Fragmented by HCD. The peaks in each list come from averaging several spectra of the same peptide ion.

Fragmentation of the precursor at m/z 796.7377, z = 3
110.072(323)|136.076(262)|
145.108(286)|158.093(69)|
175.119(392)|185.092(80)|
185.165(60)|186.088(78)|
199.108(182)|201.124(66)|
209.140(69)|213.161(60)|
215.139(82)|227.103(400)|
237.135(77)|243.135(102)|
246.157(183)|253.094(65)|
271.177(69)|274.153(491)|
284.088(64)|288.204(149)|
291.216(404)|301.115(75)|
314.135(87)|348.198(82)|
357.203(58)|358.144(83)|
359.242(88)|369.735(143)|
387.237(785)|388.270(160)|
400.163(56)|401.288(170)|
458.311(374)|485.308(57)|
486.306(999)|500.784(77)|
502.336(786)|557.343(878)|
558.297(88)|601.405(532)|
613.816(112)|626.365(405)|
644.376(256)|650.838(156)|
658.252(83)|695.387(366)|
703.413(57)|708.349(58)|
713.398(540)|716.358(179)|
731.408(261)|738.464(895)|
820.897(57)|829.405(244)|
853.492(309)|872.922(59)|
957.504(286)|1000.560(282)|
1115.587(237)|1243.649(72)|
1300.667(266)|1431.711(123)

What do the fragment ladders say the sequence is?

The neutral mass is 2387.191 Da for the 3+ precursor at m/z 796.7377.

Reading from the C-terminal end, the y series starts at water plus a proton (19.018):
y1 175.119: +156.101 = R
y2 288.204: +113.085 = L/I
y3 401.288: +113.084 = L/I
y4 502.336: +101.048 = T
y5 601.405: +99.069 = V
y6 738.464: +137.059 = H
y7 853.492: +115.028 = D
y8 1000.560: +147.068 = F
y9 1115.587: +115.027 = D
y10 1243.649: +128.062 = Q
y11 1300.667: +57.018 = G
y12 1431.711: +131.044 = M
Delta mass, final y ion to intact peptide (MH+): 956.49 = an unresolved gap

We read the b series from the N-terminus, starting from a proton (1.007):
b1 274.153: +273.146 = E with the terminal +144.10
b2 387.237: +113.084 = L/I
b3 486.306: +99.069 = V
b4 557.343: +71.037 = A
b5 644.376: +87.033 = S
b6 731.408: +87.032 = S
b8 957.504: +226.096 = perhaps E + P (order unknown)

The steps fix [iTRAQ4plex]-ELVASS{226.096}MGQDFDHVTLLR, where a mass stands for residues that they leave open. L is written for L/I.

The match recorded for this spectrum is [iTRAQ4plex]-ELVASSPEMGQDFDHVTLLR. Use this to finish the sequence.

226.096: PE, 226.095 by calculation
Its calculated mass is 2387.191 Da, and the precursor gives 2387.191.

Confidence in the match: 99%
Annotated peaks:
m/z 486.306: b3
m/z 738.464: y6
m/z 557.343: b4
m/z 502.336: y4
m/z 387.237: b2
m/z 713.398: b6-H2O
m/z 601.405: y5
m/z 274.153: b1
m/z 626.365: b5-H2O
m/z 227.103: internal PE
m/z 175.119: y1
m/z 458.311: a3
m/z 110.072: immonium H
m/z 853.492: y7
m/z 145.108: cleaved tag
m/z 957.504: b8
m/z 1000.560: y8
m/z 1300.667: y11
m/z 731.408: b6
m/z 644.376: b5
m/z 829.405: y14^2
m/z 1115.587: y9
m/z 246.157: a1
m/z 199.108: internal PE-CO
m/z 716.358: y12^2
m/z 401.288: y3
m/z 650.838: y11^2
m/z 288.204: y2
m/z 369.735: y6^2
m/z 1431.711: y12
m/z 613.816: y10-NH3^2
m/z 558.297: y9^2
m/z 359.242: a2
m/z 314.135: internal SPE
m/z 658.252: internal PEMGQD
m/z 358.144: internal PEM
m/z 215.139: internal TL
m/z 185.092: internal SP
m/z 186.088: internal GQ
m/z 500.784: y8^2
m/z 237.135: internal HV
m/z 301.115: internal GQD
m/z 1243.649: y10
m/z 209.140: internal HV-CO
m/z 158.093: y1-NH3
m/z 271.177: y2-NH3
m/z 201.124: internal VT
m/z 253.094: internal DH
m/z 213.161: internal LV
m/z 185.165: internal LV-CO
m/z 872.922: y15^2
m/z 485.308: y4-NH3
m/z 703.413: a6
m/z 820.897: y14-NH3^2
m/z 400.163: internal FDH